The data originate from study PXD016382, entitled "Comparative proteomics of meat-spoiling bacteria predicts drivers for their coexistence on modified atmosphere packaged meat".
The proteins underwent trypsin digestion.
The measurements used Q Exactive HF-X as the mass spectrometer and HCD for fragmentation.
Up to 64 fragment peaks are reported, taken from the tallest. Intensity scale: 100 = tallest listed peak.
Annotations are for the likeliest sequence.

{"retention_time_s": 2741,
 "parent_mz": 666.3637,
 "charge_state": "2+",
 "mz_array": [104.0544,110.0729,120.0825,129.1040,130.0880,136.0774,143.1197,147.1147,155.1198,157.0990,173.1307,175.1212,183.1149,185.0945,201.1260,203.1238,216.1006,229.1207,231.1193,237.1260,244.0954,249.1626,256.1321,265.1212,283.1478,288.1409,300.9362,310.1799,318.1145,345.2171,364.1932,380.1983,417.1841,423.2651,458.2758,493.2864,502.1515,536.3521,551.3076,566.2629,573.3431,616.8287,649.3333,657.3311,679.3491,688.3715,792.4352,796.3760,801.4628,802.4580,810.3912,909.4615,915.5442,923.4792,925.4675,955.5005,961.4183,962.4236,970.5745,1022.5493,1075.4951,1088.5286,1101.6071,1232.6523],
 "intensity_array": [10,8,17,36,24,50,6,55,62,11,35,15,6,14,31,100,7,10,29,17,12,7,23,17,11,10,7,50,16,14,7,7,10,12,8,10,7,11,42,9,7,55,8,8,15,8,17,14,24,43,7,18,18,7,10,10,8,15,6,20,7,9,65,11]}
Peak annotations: 203.1238 is a2, 1101.6071 is y9, 616.8287 is y10(2+), 147.1147 is y1, 310.1799 is y2, 136.0774 is imm(Y), 802.4580 is y6, 551.3076 is y9(2+), 129.1040 is y1-18, 231.1193 is b2, 130.0880 is y1-17, 1022.5493 is b9, 915.5442 is y7, 909.4615 is b8, 318.1145 is internal MGE, 796.3760 is b7, 423.2651 is y3, 1232.6523 is y10, 536.3521 is y4, 288.1409 is b3, 417.1841 is b4, 493.2864 is internal LHEI, 104.0544 is imm(M), 110.0729 is imm(H), 458.2758 is y7(2+), 380.1983 is internal ELH
Assignment: VMGELHEILYK
How sure: firm
Competing matches: nothing close
Mods: none
Formula: C61H98N14O17S
Explained intensity: 59%
Bond coverage: 9 of 10
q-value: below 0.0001
Source protein: Ribonuclease R (rnr, A0AB35FX91)
Location: 403-413
Observed mass: 1330.713 Da